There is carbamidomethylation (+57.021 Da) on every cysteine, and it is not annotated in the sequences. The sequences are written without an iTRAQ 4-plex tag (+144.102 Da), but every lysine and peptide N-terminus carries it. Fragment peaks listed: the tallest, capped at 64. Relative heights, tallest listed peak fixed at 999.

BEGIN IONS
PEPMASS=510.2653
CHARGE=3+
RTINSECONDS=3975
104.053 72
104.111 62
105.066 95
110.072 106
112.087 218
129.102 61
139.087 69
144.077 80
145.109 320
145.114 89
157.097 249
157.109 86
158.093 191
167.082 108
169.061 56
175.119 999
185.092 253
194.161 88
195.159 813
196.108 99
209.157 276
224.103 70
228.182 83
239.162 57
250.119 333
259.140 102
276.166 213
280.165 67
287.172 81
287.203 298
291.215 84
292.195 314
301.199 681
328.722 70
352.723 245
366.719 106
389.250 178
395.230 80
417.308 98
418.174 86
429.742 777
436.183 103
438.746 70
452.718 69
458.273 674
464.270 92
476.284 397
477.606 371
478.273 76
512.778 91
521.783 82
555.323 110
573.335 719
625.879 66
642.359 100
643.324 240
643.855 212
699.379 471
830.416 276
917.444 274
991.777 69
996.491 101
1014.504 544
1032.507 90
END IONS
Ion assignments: 104.053 -> M immonium | 112.087 -> R-NH3 immonium | 145.109 -> whole tag | 157.097 -> int(PS-CO) | 157.109 -> y1-H2O | 158.093 -> y1-NH3 | 167.082 -> int(PS-H2O) | 175.119 -> y1 | 185.092 -> int(PS) | 209.157 -> b1++ | 259.140 -> y2-NH3 | 276.166 -> y2 | 287.172 -> y5++ | 292.195 -> b3-H2O++ | 301.199 -> b3++ | 366.719 -> b4++ | 389.250 -> y3 | 395.230 -> b5++ | 417.308 -> b1 | 429.742 -> b6-H3PO4++ | 458.273 -> y4-H2O | 476.284 -> y4 | 477.606 -> prec-H3PO4+++ | 478.273 -> b7-H3PO4++ | 521.783 -> b8-H3PO4++ | 555.323 -> y5-H2O | 573.335 -> y5 | 642.359 -> y6-H3PO4 | 699.379 -> y7-H3PO4 | 830.416 -> y8-H3PO4 | 917.444 -> y9-H3PO4 | 1014.504 -> y10-H3PO4
Candidates, best first:
  KPSMGS[Phospho]PSLTR (prob. 99%)
Formula: C56[13C]6H110N17[15N]2O21PS
Share of listed intensity explained: 69%
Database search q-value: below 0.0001
Organism: Mus musculus
Neutral mass: 1527.774 Da
Stretches of unproven order: P2-S3

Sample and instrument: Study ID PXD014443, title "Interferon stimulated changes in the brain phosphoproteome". Organism of origin: Mus musculus. Sample details: material: primary astrocytes; extract: singly phosphorylated peptides; fraction: 2. Proteolysis: trypsin. The data come from Q Exactive.